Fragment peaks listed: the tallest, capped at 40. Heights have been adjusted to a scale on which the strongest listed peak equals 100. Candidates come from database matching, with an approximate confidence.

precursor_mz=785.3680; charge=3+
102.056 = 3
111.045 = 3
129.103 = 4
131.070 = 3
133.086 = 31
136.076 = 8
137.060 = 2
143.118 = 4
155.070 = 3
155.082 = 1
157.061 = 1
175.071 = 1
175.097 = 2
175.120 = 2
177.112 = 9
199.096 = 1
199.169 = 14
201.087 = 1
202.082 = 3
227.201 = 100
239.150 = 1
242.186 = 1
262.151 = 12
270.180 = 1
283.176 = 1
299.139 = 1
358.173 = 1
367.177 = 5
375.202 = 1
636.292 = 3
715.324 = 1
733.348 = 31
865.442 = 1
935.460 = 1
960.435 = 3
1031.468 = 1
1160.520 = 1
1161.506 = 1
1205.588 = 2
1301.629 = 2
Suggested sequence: KYVYNYEAESSSSIPGTTDSR [0.90]
Mods: none
Formula: C101H152N26O39
Calculated monoisotopic mass: 2353.0710 Da
Intensity explained: 27%
Bonds covered: 7 of 20
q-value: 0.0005
Precursor neutral mass: 2353.082 Da
Labelled peaks:
mz,ion
733.348,y7
262.151,y2
136.076,immonium Y
367.177,y7++
960.435,b7
636.292,y6
102.056,immonium E
175.120,y1
358.173,y7-H2O++
1031.468,b8
715.324,y7-H2O
1160.520,b9

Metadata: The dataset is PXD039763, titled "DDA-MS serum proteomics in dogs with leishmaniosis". Sample from Canis lupus familiaris. Conditions of this sample: material: serum; extract: SCX elution 100 mM NH4HCO3. The proteins underwent trypsin digestion. Spectrometer: Q Exactive.